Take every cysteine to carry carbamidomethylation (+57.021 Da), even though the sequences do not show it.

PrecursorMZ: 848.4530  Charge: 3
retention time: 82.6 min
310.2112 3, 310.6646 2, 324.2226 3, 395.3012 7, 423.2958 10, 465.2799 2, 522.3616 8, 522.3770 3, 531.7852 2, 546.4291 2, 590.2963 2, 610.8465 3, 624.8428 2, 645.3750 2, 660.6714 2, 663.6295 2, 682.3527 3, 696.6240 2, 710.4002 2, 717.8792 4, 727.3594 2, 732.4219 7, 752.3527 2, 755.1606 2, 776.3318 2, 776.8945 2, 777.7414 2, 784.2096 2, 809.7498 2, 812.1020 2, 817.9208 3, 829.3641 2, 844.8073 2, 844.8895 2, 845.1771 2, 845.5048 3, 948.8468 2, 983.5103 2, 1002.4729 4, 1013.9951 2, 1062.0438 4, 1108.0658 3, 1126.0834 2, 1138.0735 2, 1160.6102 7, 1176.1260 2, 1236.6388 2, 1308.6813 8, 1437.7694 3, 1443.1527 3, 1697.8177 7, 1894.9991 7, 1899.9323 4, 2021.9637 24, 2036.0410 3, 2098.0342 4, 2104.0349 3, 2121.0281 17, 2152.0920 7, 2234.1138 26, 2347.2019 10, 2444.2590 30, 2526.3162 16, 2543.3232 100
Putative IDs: {"VPILVGTTNHEFGWM(+15.99)LSQALVSK": "90%"}
PTMs: oxidation on M15; Precursor mass error: +4.6 ppm; Share of listed intensity explained: 67%; Bonds covered: 10 of 22; Residues whose order the peaks leave open: G6-F12, G13-M15, S17-Q18, L20-K23
Peak assignments: 732.42 [y7] | 845.50 [y8] | 2021.96 [y18] | 2121.03 [y19] | 2234.11 [y20] | 2347.20 [y21] | 2444.26 [y22] | 310.21 [b3] | 423.30 [b4] | 522.36 [b5] | 1308.68 [b12] | 1014.00 [b18²⁺] | 2098.03 [b19] | 1160.61 [y10-H2O] | 1002.47 [y18-H2O²⁺] | 395.30 [a4] | 2543.32 [prec]

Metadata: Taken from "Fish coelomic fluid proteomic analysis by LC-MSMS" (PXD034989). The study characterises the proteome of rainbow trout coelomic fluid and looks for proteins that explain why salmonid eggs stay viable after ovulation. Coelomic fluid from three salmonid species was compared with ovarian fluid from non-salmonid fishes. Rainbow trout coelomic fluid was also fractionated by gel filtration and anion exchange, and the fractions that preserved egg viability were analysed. Digestion was done with trypsin. Source instrument: timsTOF Pro.